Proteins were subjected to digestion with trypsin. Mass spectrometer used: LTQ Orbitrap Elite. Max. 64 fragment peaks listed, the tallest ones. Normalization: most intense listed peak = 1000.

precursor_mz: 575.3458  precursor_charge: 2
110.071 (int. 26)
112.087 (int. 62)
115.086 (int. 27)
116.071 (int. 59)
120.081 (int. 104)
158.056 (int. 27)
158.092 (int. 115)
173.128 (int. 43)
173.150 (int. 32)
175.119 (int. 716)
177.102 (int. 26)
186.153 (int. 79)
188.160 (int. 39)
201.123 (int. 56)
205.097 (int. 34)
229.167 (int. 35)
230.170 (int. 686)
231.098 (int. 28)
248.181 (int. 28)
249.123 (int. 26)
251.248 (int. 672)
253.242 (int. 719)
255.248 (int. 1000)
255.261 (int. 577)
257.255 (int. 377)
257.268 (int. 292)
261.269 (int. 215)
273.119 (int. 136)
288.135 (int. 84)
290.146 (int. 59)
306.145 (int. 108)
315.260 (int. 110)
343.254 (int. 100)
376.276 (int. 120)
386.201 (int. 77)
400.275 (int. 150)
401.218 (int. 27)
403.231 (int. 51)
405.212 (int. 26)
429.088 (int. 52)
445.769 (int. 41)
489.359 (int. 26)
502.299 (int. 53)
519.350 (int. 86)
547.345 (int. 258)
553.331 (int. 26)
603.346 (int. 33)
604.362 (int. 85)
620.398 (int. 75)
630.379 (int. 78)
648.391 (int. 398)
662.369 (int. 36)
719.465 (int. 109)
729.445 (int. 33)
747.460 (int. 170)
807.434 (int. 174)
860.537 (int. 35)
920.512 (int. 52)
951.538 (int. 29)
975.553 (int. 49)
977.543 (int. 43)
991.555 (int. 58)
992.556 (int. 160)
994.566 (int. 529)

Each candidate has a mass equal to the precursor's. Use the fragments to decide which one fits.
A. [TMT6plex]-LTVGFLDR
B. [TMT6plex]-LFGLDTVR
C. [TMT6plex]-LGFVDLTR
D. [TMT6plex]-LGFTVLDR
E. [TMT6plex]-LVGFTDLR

[TMT6plex]-LGFTVLDR, choice D. Matched b and y ions: 8 for A, 6 for B, 7 for C, 12 for D and 6 for E.

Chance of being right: 99%
Peak labels: 112.087 Imm-R-NH3, 120.081 Imm-F, 158.092 y1-NH3, 175.119 y1, 230.170 cleaved tag, 273.119 y2-NH3, 288.135 int(GFT-H2O), 290.146 y2, 306.145 int(GFT), 315.260 a1, 343.254 b1, 386.201 y3-NH3, 400.275 b2, 403.231 y3, 405.212 int(GFTV), 502.299 y4, 519.350 a3, 547.345 b3, 603.346 y5, 620.398 a4, 630.379 b4-H2O, 648.391 b4, 719.465 a5, 729.445 b5-H2O, 747.460 b5, 807.434 y7, 860.537 b6